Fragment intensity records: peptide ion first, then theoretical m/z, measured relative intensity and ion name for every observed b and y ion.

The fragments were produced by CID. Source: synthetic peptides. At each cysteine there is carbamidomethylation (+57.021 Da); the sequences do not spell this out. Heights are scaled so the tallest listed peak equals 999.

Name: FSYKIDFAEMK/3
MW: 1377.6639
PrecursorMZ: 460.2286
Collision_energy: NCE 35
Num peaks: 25
147.113 20 y1
235.108 200 b2
263.637 40 b4^2
278.153 180 y2
313.154 40 y5^2
370.668 20 y6^2
377.692 80 b6^2
398.171 10 b3
407.196 50 y3
427.210 20 y7^2
451.226 130 b7^2
478.233 100 y4
486.745 50 b8^2
491.257 70 y8^2
526.266 20 b4
551.266 130 b9^2
572.789 659 y9^2
616.305 999 y10^2
625.301 110 y5
639.350 30 b5
740.328 50 y6
754.377 50 b6
853.412 70 y7
901.445 20 b7
972.483 20 b8

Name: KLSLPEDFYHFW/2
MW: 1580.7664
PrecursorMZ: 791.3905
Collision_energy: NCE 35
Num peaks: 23
242.186 20 b2
329.218 10 b3
352.166 140 y2
442.302 160 b4
489.224 130 y3
570.743 30 y8^2
615.811 360 b10^2
627.285 20 y9^2
652.288 70 y4
668.398 50 b6
689.346 999 b11^2
727.343 30 y11^2
783.425 120 b7
799.356 120 y5
914.383 60 y6
930.493 70 b8
1043.426 20 y7
1093.556 290 b9
1140.479 599 y8
1230.615 260 b10
1253.563 50 y9
1340.595 160 y10
1453.679 80 y11

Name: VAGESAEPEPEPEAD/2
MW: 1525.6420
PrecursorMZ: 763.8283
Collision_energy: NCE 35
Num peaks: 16
357.177 30 b4
431.177 360 y4
515.246 150 b6
560.220 20 y5
644.289 729 b7
657.273 450 y6
741.341 70 b8
786.315 20 y7
870.384 450 b9
883.368 999 y8
967.437 10 b10
1012.411 290 y9
1083.448 20 y10
1096.479 609 b11
1170.480 40 y11
1322.575 100 b13

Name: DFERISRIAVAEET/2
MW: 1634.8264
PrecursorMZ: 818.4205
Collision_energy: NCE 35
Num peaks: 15
452.735 20 b7^2
544.796 30 b9^2
548.246 20 b4
594.330 30 b10^2
622.852 190 y11^2
629.849 50 b11^2
661.330 10 b5
687.373 50 y12^2
694.370 190 b12^2
758.891 210 b13^2
760.907 999 y13^2
888.479 20 y8
904.464 10 b7
975.511 30 y9
1088.585 40 b9